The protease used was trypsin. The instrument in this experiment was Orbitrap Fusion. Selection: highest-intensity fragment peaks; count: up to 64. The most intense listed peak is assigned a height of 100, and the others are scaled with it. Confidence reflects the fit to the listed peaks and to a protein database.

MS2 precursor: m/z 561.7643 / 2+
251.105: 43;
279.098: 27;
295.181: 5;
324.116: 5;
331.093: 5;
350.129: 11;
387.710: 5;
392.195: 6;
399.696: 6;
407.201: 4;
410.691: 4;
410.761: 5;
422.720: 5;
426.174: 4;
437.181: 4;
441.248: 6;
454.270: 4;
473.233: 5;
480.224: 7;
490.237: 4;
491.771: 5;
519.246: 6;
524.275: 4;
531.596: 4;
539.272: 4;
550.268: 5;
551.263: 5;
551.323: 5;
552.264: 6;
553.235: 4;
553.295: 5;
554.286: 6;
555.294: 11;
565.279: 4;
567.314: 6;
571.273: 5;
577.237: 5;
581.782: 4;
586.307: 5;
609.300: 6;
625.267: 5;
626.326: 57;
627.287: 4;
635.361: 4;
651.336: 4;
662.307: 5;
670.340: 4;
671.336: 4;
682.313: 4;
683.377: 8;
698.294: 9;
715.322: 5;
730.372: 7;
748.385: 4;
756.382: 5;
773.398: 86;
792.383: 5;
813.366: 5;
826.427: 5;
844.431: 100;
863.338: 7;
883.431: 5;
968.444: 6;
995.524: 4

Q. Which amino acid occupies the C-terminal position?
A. That is lysine (K).

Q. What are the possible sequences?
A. DYAFANFFK
Certainty: 99%

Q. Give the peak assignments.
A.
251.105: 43 [a2];
279.098: 27 [b2];
295.181: 5 [unknown];
324.116: 5 [unknown];
331.093: 5 [unknown];
350.129: 11 [b3];
387.710: 5 [unknown];
392.195: 6 [unknown];
399.696: 6 [unknown];
407.201: 4 [unknown];
410.691: 4 [unknown];
410.761: 5 [unknown];
422.720: 5 [y7 2+];
426.174: 4 [unknown];
437.181: 4 [unknown];
441.248: 6 [y3];
454.270: 4 [unknown];
473.233: 5 [unknown];
480.224: 7 [internal FANF];
490.237: 4 [unknown];
491.771: 5 [unknown];
519.246: 6 [unknown];
524.275: 4 [unknown];
531.596: 4 [unknown];
539.272: 4 [unknown];
550.268: 5 [unknown];
551.263: 5 [unknown];
551.323: 5 [unknown];
552.264: 6 [unknown];
553.235: 4 [unknown];
553.295: 5 [unknown];
554.286: 6 [unknown];
555.294: 11 [y4];
565.279: 4 [unknown];
567.314: 6 [unknown];
571.273: 5 [unknown];
577.237: 5 [unknown];
581.782: 4 [unknown];
586.307: 5 [unknown];
609.300: 6 [y5-NH3];
625.267: 5 [unknown];
626.326: 57 [y5];
627.287: 4 [unknown];
635.361: 4 [unknown];
651.336: 4 [unknown];
662.307: 5 [unknown];
670.340: 4 [unknown];
671.336: 4 [unknown];
682.313: 4 [unknown];
683.377: 8 [unknown];
698.294: 9 [unknown];
715.322: 5 [unknown];
730.372: 7 [unknown];
748.385: 4 [unknown];
756.382: 5 [y6-NH3];
773.398: 86 [y6];
792.383: 5 [unknown];
813.366: 5 [unknown];
826.427: 5 [unknown];
844.431: 100 [y7];
863.338: 7 [unknown];
883.431: 5 [unknown];
968.444: 6 [unknown];
995.524: 4 [unknown]

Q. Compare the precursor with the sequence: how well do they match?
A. By calculation the m/z is 561.7664, which means an error of -3.7 ppm.